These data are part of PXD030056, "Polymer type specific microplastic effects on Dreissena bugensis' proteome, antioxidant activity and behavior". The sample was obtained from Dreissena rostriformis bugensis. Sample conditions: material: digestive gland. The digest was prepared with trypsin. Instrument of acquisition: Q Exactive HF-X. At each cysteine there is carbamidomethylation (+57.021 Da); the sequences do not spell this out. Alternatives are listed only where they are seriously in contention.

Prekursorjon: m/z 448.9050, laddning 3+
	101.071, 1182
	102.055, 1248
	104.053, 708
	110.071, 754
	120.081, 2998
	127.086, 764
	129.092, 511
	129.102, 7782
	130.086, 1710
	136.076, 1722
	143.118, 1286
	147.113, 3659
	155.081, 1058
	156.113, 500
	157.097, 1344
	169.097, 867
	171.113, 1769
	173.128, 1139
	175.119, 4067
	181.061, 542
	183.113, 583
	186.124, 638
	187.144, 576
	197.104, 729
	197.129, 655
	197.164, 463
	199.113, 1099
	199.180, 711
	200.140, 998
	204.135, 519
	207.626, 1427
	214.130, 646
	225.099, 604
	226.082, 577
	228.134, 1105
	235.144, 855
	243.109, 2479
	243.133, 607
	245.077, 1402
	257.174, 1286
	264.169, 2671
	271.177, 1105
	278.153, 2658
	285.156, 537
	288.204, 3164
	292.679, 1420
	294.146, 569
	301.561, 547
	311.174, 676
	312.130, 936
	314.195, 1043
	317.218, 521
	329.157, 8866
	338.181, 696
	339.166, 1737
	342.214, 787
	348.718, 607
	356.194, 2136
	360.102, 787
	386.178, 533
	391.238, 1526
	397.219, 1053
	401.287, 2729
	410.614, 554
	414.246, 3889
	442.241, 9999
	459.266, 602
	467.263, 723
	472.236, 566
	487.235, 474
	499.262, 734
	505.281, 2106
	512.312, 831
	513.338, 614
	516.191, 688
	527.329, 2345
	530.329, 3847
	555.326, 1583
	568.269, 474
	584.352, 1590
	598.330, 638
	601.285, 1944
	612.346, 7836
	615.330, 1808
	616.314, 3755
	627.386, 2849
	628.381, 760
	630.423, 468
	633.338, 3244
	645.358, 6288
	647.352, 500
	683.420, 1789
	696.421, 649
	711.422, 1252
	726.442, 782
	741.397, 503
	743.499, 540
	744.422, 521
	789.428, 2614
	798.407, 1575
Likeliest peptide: LKDDEVDELLR (prob. 99%)
Mass error: -0.1 ppm; Protein: EF-hand domain-containing protein (DPMN_095713, A0A9D4L7Y8); Precursor neutral mass: 1343.693 Da; Order taken from the database: K2-D4
Peak labels:
- 102.055: immonium E
- 175.119: y1
- 271.177: y2-NH3
- 288.204: y2
- 401.287: y3
- 472.236: b4
- 512.312: y4-H2O
- 530.329: y4
- 601.285: b5
- 616.314: y10++
- 645.358: y5
- 744.422: y6
Probable second peptide in the scan: GRDLIGVQNLMK, charge 3, m/z 448.59; its peaks: y1 147.113, b2 214.130, y2 278.153, b3 329.157, y3 391.238, b4 442.241, y4 505.281, b5 555.326, b6 612.346, y5 633.338, y7 789.428